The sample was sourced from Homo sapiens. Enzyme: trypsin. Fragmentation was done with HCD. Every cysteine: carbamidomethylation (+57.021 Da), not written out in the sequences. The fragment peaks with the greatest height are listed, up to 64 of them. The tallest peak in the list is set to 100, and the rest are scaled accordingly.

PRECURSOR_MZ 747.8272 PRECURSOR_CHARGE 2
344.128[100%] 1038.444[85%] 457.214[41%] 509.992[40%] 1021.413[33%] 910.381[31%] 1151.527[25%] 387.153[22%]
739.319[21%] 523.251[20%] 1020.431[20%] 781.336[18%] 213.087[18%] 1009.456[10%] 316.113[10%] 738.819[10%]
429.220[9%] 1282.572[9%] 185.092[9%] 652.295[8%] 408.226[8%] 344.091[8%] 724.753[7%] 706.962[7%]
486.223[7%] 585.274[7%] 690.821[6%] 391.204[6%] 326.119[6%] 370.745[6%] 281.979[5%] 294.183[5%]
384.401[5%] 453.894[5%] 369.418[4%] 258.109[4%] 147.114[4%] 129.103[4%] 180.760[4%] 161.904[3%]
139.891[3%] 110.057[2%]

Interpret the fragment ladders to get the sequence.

At charge 2+, a precursor m/z of 747.8272 gives a neutral mass of 1493.640 Da.

y series read C-terminus first; origin at water plus a proton (19.018):
y1 147.114: +128.096 = K
y2 294.183: +147.069 = F
y3 408.226: +114.043 = N
y4 523.251: +115.025 = tentatively D
y5 652.295: +129.044 = E
y6 781.336: +129.041 = E
y7 910.381: +129.045 = E
y8 1038.444: +128.063 = Q
y9 1151.527: +113.083 = L/I
y10 1282.572: +131.045 = M
Remainder from the last y ion to MH+: 212.08 = maybe D + P; order not shown

The b series goes from the N-terminus, and its starting value is a proton (1.007):
b2 213.087: +212.080 = maybe D + P; order not shown
b3 344.128: +131.041 = M
b4 457.214: +113.086 = L/I
b5 585.274: +128.060 = Q

From these steps alone: (212.080 Da)MLQEEE(115.025 Da)NFK. I and L are not distinguished.

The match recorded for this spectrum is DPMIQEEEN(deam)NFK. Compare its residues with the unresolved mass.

- DP: calculated 212.080, observed 212.080
- N(deam): calculated 115.027, observed 115.025
The peptide's calculated mass is 1493.634 Da.

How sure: 98%
Annotation: 147.114 y1 +K, 294.183 y2 +F, 408.226 y3 +N, 523.251 y4 +N(deam), 652.295 y5 +E, 781.336 y6 +E, 910.381 y7 +E, 1038.444 y8 +Q, 1151.527 y9 +I, 1282.572 y10 +M, 213.087 b2 +DP, 344.128 b3 +M, 457.214 b4 +I, 585.274 b5 +Q, 129.103 y1-H2O, 391.204 y3-NH3, 1020.431 y8-H2O, 1021.413 y8-NH3, 326.119 b3-H2O, 185.092 a2, 429.220 a4, 738.819 prec-H2O++, 739.319 prec-NH3++, 258.109 internal QE, 387.153 internal QEE